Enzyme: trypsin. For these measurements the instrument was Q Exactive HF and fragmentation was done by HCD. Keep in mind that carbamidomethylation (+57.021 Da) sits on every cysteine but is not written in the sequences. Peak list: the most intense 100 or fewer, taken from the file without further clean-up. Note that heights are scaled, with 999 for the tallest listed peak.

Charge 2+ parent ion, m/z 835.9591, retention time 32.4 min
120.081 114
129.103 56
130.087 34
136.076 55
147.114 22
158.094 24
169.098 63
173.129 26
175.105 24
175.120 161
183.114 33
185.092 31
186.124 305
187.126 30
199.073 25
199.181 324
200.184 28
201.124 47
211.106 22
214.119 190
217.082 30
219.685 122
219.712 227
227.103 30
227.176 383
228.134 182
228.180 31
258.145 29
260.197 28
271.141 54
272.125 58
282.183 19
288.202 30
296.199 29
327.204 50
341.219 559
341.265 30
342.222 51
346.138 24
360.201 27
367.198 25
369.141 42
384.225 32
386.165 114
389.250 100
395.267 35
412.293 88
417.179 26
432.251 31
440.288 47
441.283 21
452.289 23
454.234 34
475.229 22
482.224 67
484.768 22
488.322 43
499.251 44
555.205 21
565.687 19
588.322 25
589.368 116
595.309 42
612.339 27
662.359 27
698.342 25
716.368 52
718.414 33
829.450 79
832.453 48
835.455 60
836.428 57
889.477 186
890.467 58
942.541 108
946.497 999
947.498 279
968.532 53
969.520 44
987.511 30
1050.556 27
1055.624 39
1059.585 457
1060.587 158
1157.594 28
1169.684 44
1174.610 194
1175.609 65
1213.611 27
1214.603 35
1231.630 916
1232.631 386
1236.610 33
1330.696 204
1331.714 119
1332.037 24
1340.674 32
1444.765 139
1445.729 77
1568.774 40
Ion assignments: 175.120 y1, 288.202 y2, 389.250 y3, 488.322 y4, 589.368 y5, 718.414 y6, 832.453 y7, 889.477 y8, 946.497 y9, 1059.585 y10, 1174.610 y11, 1231.630 y12, 1330.696 y13, 227.176 b2, 341.219 b3, 440.288 b4, 612.339 b6, 158.094 y1-NH3, 1157.594 y11-NH3, 1213.611 y12-H2O, 1214.603 y12-NH3, 595.309 b6-NH3, 199.181 a2, 412.293 a4, 173.129 internal TV-CO, 183.114 internal TV-H2O, 186.124 internal NV-CO, 201.124 internal TV, 214.119 internal NV, 228.134 internal LN, 271.141 internal NVG, 272.125 internal VGD, 327.204 internal LNV, 384.225 internal LNVG, 386.165 internal NVGD, 187.126 internal NV-CO isotope, 200.184 a2 isotope, 228.180 b2 isotope, 342.222 b3 isotope, 947.498 y9 isotope, 1060.587 y10 isotope, 1175.609 y11 isotope, 1232.631 y12 isotope
Candidate: ILNVGDIGGNETVTLR
Probability: 99%
Modifications: none
Calculated monoisotopic mass: 1669.8999 Da
Cleavages seen: 14 of 15
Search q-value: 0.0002